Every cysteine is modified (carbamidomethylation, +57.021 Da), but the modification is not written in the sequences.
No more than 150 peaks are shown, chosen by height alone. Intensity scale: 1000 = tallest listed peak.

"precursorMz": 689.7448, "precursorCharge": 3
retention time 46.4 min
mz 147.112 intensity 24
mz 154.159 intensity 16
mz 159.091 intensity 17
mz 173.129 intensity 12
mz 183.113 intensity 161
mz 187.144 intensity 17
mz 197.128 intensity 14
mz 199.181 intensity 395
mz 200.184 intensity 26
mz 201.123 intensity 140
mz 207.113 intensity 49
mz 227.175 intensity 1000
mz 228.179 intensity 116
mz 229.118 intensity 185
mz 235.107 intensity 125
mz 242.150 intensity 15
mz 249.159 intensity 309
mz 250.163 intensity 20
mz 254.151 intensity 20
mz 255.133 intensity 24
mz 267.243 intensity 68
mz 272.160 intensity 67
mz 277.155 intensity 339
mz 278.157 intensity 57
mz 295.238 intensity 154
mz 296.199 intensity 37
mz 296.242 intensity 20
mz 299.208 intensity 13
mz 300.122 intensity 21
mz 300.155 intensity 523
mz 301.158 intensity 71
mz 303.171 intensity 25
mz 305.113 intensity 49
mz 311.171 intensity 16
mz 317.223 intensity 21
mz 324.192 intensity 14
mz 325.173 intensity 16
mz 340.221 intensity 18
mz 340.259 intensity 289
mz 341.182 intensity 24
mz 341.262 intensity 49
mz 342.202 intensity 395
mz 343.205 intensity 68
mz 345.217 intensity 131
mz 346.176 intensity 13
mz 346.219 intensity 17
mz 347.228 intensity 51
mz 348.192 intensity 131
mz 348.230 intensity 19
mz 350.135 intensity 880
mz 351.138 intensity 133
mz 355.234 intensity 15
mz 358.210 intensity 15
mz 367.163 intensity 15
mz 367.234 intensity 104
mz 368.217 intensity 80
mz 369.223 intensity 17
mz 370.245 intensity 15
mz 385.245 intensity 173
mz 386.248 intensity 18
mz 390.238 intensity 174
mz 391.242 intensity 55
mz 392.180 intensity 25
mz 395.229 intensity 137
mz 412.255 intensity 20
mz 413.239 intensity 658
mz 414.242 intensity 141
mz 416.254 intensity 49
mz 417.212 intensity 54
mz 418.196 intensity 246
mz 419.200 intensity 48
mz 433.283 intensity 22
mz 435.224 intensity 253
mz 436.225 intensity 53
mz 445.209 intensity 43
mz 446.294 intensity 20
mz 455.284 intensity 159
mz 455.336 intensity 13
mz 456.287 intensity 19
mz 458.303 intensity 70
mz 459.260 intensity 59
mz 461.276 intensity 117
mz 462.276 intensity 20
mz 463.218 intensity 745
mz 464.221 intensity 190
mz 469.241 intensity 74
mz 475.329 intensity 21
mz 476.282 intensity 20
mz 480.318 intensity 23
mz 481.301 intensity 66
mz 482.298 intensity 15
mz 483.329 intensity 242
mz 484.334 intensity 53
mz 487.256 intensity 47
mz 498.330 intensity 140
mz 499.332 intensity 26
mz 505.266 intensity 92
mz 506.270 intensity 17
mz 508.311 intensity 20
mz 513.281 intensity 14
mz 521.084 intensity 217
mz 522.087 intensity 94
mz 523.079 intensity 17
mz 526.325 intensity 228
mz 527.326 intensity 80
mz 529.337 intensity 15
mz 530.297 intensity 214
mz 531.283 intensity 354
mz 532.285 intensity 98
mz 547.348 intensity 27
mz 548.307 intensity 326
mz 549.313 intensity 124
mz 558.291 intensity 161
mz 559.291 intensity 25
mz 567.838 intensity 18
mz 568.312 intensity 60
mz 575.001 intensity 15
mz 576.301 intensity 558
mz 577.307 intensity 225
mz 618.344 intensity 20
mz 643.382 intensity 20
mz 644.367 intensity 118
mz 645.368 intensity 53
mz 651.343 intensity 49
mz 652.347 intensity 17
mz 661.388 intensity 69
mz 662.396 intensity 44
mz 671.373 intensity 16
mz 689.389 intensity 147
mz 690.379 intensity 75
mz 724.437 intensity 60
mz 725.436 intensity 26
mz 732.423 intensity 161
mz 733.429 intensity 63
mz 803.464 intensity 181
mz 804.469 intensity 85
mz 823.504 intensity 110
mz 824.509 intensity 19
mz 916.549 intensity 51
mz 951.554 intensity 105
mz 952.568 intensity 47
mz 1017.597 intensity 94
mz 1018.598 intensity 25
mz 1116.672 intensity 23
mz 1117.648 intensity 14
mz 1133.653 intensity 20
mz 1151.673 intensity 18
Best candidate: KAVAIPSGVQVTLAGQTVTVK
How sure: good
Elemental formula: C92H163N25O28
Calculated mass: 2066.2099 Da
Mass error: +1.3 ppm
Matched intensity: 11%
Cleavages seen: 14 of 20
Residues the ladder does not order: K1-V3, P6-G8, G15-Q16, T19-V20
Ions assigned:
- b5, 483.33
- y8, 803.46
- y7, 732.42
- b2-NH3, 183.11
- b9, 823.50
- b10, 951.55
- y10, 1017.60
- y8 M+1, 804.47
- y7 M+1, 733.43
- b8, 724.44
- b5 M+1, 484.33
- y9, 916.55
- y3, 347.23
- y5, 547.35
- b8 M+1, 725.44
- y10 M+1, 1018.60
- y1, 147.11
- y11, 1116.67
- b9^2, 412.26
- y4, 446.29
- b10^2, 476.28
- b12-H2O, 1133.65
- b9 M+1, 824.51
- y3 M+1, 348.23
- b12-NH3^2, 567.84
- b12, 1151.67
- b4, 370.25
- y5-H2O, 529.34
- a5, 455.34
- b3, 299.21

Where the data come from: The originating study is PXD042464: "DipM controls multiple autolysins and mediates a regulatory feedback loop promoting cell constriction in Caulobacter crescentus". Material from Caulobacter vibrioides was analysed. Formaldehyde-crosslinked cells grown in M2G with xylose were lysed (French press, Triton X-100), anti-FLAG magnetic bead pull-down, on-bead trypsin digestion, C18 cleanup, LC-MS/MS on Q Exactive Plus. Sample conditions: strain: NA1000 derivative; material: cells; extract: anti-FLAG co-immunoprecipitation after formaldehyde crosslinking. Proteolysis was carried out with trypsin. Instrument: Q Exactive Plus, HCD.